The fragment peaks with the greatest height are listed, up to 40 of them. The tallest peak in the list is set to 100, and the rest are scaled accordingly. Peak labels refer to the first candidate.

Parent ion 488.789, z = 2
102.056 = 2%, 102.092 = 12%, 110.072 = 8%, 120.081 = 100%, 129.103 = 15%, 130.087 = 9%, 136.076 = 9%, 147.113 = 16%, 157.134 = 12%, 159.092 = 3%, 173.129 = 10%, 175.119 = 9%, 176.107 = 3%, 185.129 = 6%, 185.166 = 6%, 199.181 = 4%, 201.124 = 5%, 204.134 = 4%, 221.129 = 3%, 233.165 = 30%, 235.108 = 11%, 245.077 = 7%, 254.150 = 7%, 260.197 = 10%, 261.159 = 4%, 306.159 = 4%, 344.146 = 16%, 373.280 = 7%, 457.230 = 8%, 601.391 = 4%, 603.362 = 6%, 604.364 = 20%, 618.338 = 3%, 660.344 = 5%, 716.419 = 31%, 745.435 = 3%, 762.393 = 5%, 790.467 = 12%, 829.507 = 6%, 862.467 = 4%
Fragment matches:
ion	m/z
y1	147.11
y2	260.20
y3	373.28
y5	601.39
y6	716.42
y7	829.51
b2	261.16
y1-H2O	129.10
y1-NH3	130.09
a2	233.17
internal DE	245.08
internal DEV	344.15
internal LDEV	457.23
imm E	102.06
imm F	120.08
Candidate peptides:
1. FLDEVLLK | confident, 99%
Matched intensity: 60%; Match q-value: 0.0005; Protein's organism: Trypanosoma brucei; Neutral mass: 975.563 Da; Order not shown by the fragments: E4-V5

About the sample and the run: Sample organism: Trypanosoma brucei. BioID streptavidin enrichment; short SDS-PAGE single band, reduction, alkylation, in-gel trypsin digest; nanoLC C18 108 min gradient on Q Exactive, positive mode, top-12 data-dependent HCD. Experimental condition: material: cells; time: bloodstream form. Enzymatic digestion was performed using trypsin. The spectra were recorded on Q Exactive. Multiply charged fragments may be listed at their singly charged m/z, since the data were charge-deconvoluted.